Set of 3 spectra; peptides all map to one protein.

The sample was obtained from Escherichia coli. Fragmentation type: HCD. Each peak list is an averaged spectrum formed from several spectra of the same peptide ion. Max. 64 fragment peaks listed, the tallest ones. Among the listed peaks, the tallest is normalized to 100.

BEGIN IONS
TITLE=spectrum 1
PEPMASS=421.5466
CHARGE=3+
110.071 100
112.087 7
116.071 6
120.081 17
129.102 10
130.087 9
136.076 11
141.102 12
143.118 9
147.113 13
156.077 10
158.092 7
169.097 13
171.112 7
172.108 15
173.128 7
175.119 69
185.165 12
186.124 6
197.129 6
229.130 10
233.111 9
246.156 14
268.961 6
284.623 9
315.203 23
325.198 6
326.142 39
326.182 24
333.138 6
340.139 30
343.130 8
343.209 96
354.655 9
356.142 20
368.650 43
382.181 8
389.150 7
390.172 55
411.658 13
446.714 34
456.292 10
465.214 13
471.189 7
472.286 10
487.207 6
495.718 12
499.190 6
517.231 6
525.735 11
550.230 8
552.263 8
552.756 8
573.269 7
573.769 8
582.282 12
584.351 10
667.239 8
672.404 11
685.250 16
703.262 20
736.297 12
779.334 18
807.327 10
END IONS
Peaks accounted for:
y3: 343.209
y1: 175.119
y3-NH3: 326.182
y3++: 172.108
y2: 246.156
b7: 736.297
y11++: 582.282
a2: 185.165
y10++: 525.735
y6: 584.351
y2-NH3: 229.130
y4: 456.292
y11-NH3++: 573.769
y1-NH3: 158.092
imm R-NH3: 112.087
y3-H2O: 325.198
y10-NH3++: 517.231
Likeliest peptide: VINQGEGAIPAR and a potassium ion in place of a proton (+37.956 Da), position not fixed by the fragments
Confidence in the match: confident

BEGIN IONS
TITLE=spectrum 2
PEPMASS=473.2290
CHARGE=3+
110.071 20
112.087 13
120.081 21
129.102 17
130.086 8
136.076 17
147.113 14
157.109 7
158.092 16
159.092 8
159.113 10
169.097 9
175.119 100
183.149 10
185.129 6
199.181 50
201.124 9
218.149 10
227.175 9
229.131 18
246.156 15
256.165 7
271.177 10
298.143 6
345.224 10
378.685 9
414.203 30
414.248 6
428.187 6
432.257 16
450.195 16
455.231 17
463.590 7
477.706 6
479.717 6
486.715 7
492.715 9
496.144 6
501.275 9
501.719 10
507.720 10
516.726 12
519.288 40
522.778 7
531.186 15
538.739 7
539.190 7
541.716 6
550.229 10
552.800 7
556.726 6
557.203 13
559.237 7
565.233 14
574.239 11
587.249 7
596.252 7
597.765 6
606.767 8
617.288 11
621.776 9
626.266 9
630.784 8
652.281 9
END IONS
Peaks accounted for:
y1: 175.119
a2: 199.181
y5: 519.288
imm F: 120.081
y2-NH3: 229.131
y4: 432.257
y1-NH3: 158.092
y2: 246.156
imm R-NH3: 112.087
y3: 345.224
y9-NH3++: 501.719
y5-H2O: 501.275
int. TV: 201.124
b2: 227.175
y11++: 596.252
y11-H2O++: 587.249
y10++: 538.739
y1-H2O: 157.109
y4-H2O: 414.248
Likeliest peptide: LIDGTVFDSSVAR, carrying a potassium ion in place of a proton (+37.956 Da) at an undetermined site
Confidence in the match: confident

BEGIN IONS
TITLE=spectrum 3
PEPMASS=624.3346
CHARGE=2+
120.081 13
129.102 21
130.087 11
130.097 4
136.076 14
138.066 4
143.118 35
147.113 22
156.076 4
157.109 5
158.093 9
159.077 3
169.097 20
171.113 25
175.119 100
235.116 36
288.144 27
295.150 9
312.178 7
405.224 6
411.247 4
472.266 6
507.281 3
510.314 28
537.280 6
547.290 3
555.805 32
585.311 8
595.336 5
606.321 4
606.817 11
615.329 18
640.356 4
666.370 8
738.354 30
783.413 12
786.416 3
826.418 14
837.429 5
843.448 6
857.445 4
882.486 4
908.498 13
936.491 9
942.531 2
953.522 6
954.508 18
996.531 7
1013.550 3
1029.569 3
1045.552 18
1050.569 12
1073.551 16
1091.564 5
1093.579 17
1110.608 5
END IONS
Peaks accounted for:
y1: 175.119
b2: 235.116
int. AV-CO: 143.118
y10++: 555.805
b7: 738.354
y4: 510.314
b3-H2O: 288.144
int. AV: 171.113
int. PA: 169.097
a10: 1045.552
prec-H2O++: 615.329
y10-NH3: 1093.579
b10: 1073.551
y7-NH3: 826.418
a9: 908.498
b9: 936.491
y2-NH3: 295.150
y1-NH3: 158.093
y9-NH3: 996.531
y2: 312.178
y7: 843.448
b4: 405.224
b10++: 537.280
b8: 837.429
y1-H2O: 157.109
y10: 1110.608
y3: 411.247
y10-NH3++: 547.290
y9++: 507.281
y9: 1013.550
Likeliest peptide: HPAVPVDVVHR + a sodium ion in place of a proton (+21.982 Da) (site open)
Confidence in the match: confident

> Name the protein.
FKBP-type 22 kDa peptidyl-prolyl cis-trans isomerase (fklB, P0A9L3).

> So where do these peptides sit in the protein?
HPAVPVDVVHR (50-60), VINQGEGAIPAR (108-119), LIDGTVFDSSVAR (131-143).

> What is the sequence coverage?
The peptides cover 36 of the 206 residues, i.e. 17%.